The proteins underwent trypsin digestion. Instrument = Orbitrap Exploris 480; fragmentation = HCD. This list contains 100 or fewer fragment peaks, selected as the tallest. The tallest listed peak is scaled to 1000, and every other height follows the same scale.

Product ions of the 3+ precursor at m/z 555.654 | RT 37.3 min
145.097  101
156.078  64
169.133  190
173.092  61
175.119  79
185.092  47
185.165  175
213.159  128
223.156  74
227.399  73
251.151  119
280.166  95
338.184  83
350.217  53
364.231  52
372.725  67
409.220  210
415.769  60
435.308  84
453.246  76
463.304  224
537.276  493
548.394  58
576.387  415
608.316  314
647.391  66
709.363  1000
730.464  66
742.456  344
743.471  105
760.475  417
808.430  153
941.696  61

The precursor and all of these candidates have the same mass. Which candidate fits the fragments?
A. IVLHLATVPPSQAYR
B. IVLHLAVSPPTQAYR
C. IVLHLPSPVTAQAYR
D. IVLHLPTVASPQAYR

The answer is C.

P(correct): 99%
What each peak is:
- y1 +R, 175.12
- y2 +Y, 338.18
- y3 +A, 409.22
- y4 +Q, 537.28
- y5 +A, 608.32
- y6 +T, 709.36
- y7 +V, 808.43
- y8++ +P, 453.25
- b2 +IV, 213.16
- b4 +LH, 463.30
- b5 +L, 576.39
- b7 +PS, 760.48
- b7-H2O, 742.46
- a2, 185.17
- a4, 435.31
- a5, 548.39
- internal TA-CO, 145.10
- internal TA, 173.09
- internal PS, 185.09
- internal LH-CO, 223.16
- internal LH, 251.15
- internal VLH, 350.22